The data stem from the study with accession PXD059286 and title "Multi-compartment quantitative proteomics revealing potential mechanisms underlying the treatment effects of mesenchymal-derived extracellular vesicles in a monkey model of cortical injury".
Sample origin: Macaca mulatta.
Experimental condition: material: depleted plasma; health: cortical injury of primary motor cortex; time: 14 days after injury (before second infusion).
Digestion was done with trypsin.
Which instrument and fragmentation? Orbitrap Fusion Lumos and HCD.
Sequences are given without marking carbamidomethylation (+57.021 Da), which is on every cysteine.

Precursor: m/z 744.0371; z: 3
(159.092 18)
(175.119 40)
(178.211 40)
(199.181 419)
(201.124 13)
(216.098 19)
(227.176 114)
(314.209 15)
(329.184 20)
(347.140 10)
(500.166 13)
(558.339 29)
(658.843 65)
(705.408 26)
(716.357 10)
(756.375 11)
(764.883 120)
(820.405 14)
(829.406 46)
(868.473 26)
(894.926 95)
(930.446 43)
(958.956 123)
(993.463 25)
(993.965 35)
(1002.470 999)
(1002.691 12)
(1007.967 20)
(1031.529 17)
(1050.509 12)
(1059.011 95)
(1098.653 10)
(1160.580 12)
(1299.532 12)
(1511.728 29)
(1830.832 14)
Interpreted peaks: 175.119: y(1), 558.339: y(5), 705.408: y(6), 868.473: y(7), 1031.529: y(8), 1160.580: y(9), 658.843: y(10)++, 716.357: y(11)++, 764.883: y(12)++, 829.406: y(13)++, 894.926: y(14)++, 930.446: y(15)++, 958.956: y(16)++, 1002.470: y(17)++, 1059.011: y(18)++, 227.176: b(2), 314.209: b(3), 1511.728: y(12)-NH3, 756.375: y(12)-NH3++, 820.405: y(13)-H2O++, 993.463: y(17)-H2O++, 993.965: y(17)-NH3++, 1050.509: y(18)-NH3++, 199.181: a(2), 201.124: int(IS), 216.098: int(SGA), 329.184: int(ISGA), 347.140: int(SGAM)
Peptide: IISGAMEPDREYYFGQVVR
Confidence: 99%
Other candidates: -
Chemical formula: C100H152N26O30S
Theoretical neutral mass: 2229.0888 Da
Backbone bonds with an ion: 15 of 18
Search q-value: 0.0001
Organism: Macaca mulatta
Measured neutral mass: 2229.089 Da